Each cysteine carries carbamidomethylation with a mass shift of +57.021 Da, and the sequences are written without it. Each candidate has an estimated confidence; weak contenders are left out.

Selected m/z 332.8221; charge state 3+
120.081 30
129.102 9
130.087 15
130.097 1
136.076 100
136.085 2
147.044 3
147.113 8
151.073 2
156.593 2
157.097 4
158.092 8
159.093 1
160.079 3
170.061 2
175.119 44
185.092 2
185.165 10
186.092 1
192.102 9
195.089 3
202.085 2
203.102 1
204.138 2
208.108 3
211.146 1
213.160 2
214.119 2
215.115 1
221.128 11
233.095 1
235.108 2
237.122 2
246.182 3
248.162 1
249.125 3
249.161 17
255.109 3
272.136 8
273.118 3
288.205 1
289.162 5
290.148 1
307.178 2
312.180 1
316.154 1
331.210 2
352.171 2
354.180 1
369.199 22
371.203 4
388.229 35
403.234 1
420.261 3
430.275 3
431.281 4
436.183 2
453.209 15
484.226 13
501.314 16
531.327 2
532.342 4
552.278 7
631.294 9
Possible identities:
1. YTTFDGHR (0.98)
Chemical formula: C44H61N13O14
Calculated monoisotopic mass: 995.4461 Da
Precursor mass error: -1.6 ppm
Intensity explained: 52%
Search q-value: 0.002
From protein: Mucin-2 (Fcgbpl1, E9PVG8)
Position in protein: 64-71
Measured neutral mass: 995.444 Da
Cleavage: one end was not made by the enzyme
Peak labels: 120.08 (imm F), 136.08 (imm Y), 156.59 (y2++), 158.09 (y1-NH3), 175.12 (y1), 185.09 (internal-TT-H2O), 195.09 (internal-GH), 203.10 (internal-TT), 221.13 (internal-TF-CO), 237.12 (a2), 249.13 (internal-TF), 312.18 (y2), 316.15 (y5++), 352.17 (y3-NH3), 369.20 (y3), 484.23 (y4), 631.29 (y5)

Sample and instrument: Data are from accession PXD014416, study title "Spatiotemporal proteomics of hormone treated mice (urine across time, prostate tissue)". Sample origin: Mus musculus. Recorded for this sample: material: prostate; treatment: untreated; time: 8 weeks. Digestion protease: trypsin. The instrument in this experiment was Q Exactive; ions were fragmented by HCD.